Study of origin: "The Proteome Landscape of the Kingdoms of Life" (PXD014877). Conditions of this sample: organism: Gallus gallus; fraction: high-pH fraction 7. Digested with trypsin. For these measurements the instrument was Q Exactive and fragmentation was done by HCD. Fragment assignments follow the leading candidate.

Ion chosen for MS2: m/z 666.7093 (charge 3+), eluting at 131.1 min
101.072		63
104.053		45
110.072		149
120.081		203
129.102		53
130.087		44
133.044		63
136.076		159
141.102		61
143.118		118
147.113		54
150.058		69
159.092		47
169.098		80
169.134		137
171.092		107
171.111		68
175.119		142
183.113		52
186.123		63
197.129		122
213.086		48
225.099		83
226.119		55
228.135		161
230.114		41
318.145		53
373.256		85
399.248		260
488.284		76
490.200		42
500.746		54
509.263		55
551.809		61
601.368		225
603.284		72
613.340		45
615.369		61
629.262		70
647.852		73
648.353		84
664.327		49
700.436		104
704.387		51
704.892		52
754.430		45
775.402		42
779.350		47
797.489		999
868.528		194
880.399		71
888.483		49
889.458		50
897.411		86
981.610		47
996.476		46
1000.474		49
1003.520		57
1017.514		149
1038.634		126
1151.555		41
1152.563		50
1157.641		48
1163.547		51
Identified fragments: y1 +R 175.119, y3 +VV 373.256, y4 +D 488.284, y5 +I 601.368, y6 +V 700.436, y7 +P 797.489, y7^2 399.248, y8 +A 868.528, y9 +L 981.610, y10 +G 1038.634, b2 +LN 228.135, b7 889.458, b9 +AG 1017.514, b9^2 509.263, b9-NH3^2 500.746, int AP-CO 141.102, int AP 169.098, int PV-CO 169.134, int PV 197.129, Imm-Q 101.072, Imm-Y 136.076
Likeliest peptide: LNYAK[Carbamidomethyl]NQAGLAPVIDVVR
How sure: 65%
Competing matches: something unlisted (confidence 35%)
Precursor neutral mass: 1997.106 Da